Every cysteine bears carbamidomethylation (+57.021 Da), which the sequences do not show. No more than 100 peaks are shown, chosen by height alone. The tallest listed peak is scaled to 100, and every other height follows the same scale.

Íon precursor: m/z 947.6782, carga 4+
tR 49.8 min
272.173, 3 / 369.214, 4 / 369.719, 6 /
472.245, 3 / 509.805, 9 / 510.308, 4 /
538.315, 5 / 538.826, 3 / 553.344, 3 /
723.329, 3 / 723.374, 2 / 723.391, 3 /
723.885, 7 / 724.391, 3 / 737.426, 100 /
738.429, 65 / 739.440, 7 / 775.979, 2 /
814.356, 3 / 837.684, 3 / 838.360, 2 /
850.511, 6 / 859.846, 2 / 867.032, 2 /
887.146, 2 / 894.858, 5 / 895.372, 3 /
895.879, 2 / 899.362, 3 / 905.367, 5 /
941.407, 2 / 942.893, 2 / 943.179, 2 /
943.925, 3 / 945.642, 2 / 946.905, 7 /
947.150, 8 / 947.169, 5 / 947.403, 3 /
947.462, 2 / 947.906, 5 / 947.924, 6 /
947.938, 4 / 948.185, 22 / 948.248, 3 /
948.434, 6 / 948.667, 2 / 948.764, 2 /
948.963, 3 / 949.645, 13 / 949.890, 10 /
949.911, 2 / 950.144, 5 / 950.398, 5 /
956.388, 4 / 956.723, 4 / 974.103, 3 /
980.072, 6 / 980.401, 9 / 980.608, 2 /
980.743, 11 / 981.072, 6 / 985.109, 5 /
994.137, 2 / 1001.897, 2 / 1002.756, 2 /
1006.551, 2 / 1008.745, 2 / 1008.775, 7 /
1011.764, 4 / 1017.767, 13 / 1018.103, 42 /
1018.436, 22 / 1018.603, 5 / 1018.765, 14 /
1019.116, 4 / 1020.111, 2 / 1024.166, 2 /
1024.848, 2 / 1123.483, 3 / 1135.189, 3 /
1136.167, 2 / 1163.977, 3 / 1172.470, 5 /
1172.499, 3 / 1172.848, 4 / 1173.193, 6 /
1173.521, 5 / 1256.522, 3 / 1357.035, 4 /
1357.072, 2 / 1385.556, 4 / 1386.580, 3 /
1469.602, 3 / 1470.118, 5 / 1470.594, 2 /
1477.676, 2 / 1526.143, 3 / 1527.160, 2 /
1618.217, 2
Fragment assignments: 737.426 y7+ | 738.429 y7+ M+1 | 1018.103 b30+++ M+1 | 1018.436 b30+++ M+2 | 1018.765 b30+++ M+3 | 1017.767 b30+++ | 980.743 b29+++ M+2 | 509.805 y10++ | 980.401 b29+++ M+1 | 1173.193 b35+++ M+1 | 981.072 b29+++ M+3 | 980.072 b29+++ | 850.511 y8+ | 894.858 b16++ | 538.315 y11++ | 1173.521 b35+++ M+2 | 369.214 y7++ | 1357.035 b26++ | 510.308 y10++ M+1 | 1385.556 b27++ | 956.388 b28+++ | 956.723 b28+++ M+1 | 1172.848 b35+++ | 723.391 y15++ | 1526.143 b30++ | 1469.602 b29++ | 553.344 y5+ | 837.684 b24+++ | 272.173 y2+ | 943.179 p-H2O++++
Call: T[+79.9663]S[+79.9663]LSSLRSEHSN[+0.9840]GTVAPDSPASPASDGPALPSPAIPR, 0.75; none of these, 0.25
Precursor neutral mass: 3786.684 Da

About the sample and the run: Derived from Homo sapiens. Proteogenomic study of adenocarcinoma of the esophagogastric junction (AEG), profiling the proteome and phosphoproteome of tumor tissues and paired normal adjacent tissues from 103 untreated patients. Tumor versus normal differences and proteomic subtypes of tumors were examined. The proteins were cleaved with trypsin. MS used: autoflex.